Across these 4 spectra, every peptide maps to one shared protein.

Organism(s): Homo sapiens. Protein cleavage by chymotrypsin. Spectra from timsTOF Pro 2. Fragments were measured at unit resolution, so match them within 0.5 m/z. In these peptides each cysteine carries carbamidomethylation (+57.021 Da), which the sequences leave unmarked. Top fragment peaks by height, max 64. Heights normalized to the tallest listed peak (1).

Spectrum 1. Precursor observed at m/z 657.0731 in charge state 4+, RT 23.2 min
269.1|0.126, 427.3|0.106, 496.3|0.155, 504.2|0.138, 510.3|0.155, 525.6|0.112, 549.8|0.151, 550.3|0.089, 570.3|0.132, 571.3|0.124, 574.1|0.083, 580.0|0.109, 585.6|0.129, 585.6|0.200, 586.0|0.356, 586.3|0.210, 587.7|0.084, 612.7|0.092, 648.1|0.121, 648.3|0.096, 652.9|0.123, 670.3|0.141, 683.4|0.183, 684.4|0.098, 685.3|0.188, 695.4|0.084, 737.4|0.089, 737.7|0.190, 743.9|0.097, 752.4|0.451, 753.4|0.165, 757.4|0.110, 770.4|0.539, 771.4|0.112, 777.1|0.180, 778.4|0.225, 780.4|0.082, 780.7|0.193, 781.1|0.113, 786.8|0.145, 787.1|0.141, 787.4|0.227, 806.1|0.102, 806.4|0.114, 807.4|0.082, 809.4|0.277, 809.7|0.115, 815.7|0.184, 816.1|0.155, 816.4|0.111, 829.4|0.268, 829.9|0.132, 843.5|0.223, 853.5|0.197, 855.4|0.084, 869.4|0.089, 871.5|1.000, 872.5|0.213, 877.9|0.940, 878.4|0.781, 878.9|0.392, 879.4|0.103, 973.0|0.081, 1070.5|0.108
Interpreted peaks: 269.1 y2, 685.3 y6, 829.4 y16^2, 877.9 y17^2, 586.0 y17^3, 683.4 b6, 770.4 b7, 871.5 b8, 752.4 b7-H2O, 853.5 b8-H2O, 652.9 precursor-H2O^4, 684.4 b6 13C, 753.4 b7-H2O 13C, 771.4 b7 13C, 872.5 b8 13C
Peptide matches:
1) ALNRDLSTPGLEKDSGGKTPGDFSY (almost certain)

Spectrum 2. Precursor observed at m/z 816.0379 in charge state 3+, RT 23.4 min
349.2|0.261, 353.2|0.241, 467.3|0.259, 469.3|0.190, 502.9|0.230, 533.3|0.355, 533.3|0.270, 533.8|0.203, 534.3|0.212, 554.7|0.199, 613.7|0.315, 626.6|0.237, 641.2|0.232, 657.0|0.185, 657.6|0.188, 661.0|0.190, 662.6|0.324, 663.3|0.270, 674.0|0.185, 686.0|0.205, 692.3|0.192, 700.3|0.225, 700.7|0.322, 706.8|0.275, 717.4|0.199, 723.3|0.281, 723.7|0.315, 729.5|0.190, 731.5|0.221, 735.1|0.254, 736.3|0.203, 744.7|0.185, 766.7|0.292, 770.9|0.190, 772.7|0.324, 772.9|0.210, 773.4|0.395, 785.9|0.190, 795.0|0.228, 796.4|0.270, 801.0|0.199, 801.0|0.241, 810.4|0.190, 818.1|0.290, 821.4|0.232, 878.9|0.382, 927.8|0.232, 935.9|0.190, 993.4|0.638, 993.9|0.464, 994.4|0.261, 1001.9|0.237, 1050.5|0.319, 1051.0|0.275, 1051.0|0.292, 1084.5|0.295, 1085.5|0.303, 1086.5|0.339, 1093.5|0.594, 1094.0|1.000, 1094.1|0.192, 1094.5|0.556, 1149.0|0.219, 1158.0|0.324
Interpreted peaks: 353.2 b3, 533.3 b9^2, 706.8 b12^2, 821.4 b14^2, 878.9 b15^2, 935.9 b16^2, 993.4 b17^2, 662.6 b17^3, 1050.5 b18^2, 700.7 b18^3, 1094.0 b19^2, 1158.0 b20^2, 772.7 b20^3, 810.4 precursor-H2O^3
Peptide matches:
1) SHKIPPM[+15.9949]EEPSYTQDNDLSEL (almost certain)

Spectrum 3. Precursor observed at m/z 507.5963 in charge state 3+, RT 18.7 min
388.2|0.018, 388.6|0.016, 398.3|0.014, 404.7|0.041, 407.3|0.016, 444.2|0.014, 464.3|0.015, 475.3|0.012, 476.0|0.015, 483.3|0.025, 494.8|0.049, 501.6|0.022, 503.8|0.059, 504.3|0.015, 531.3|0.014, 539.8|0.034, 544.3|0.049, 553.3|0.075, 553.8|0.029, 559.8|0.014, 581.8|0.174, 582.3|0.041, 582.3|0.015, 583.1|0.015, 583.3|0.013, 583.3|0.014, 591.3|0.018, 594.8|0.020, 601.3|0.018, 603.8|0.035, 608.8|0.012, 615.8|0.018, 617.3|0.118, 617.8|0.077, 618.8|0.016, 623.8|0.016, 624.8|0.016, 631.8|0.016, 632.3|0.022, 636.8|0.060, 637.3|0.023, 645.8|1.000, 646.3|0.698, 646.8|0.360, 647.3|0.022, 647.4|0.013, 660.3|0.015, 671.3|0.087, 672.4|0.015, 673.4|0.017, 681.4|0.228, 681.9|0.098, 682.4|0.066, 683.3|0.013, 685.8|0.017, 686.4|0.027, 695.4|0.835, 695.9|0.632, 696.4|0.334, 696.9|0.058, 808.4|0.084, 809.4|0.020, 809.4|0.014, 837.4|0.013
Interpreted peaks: 483.3 y10^2, 671.3 b6, 808.4 b7, 404.7 b7^2, 503.8 b9^2, 553.3 b10^2, 581.8 b11^2, 617.3 b12^2, 645.8 b13^2, 695.4 b14^2, 672.4 b6 13C, 809.4 b7 13C
Peptide matches:
1) SRQSPDHPTVGAGVL (almost certain)

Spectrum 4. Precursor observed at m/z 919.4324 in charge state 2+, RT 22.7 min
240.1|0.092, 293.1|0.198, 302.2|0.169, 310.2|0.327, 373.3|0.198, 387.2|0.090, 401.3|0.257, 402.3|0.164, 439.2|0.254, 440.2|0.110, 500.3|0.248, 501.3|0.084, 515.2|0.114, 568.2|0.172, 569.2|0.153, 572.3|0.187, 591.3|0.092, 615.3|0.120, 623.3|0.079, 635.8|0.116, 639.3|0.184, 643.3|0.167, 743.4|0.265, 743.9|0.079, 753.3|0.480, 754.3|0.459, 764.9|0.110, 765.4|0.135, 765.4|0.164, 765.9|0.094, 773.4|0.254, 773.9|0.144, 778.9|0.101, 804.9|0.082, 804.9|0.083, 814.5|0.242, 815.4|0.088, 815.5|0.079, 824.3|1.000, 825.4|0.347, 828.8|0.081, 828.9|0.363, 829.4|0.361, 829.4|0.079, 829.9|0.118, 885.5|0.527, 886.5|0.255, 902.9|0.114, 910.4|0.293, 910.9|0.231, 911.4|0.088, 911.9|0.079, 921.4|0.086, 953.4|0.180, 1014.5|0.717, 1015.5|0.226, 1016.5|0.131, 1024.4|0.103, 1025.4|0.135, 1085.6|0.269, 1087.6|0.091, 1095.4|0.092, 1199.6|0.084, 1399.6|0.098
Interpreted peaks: 310.2 y2, 439.2 y3, 568.2 y4, 639.3 y5, 753.3 y7, 824.3 y8, 953.4 y9, 1024.4 y10, 1095.4 y11, 302.2 b3, 401.3 b4, 500.3 b5, 615.3 b6, 743.4 b7, 814.5 b8, 885.5 b9, 1014.5 b10, 1085.6 b11, 1199.6 b13, 635.8 b14^2, 1399.6 b15, 764.9 b16^2, 828.9 b17^2, 293.1 y2-NH3, 373.3 a4, 910.4 precursor-H2O^2, 501.3 b5 13C, 815.4 b8 13C, 825.4 y8 13C, 886.5 b9 13C, 1015.5 b10 13C
Peptide matches:
1) VMAVVDKAAEAGGAEEQY (almost certain)

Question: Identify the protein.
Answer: Microtubule-associated protein 1B (MAP1B, P46821).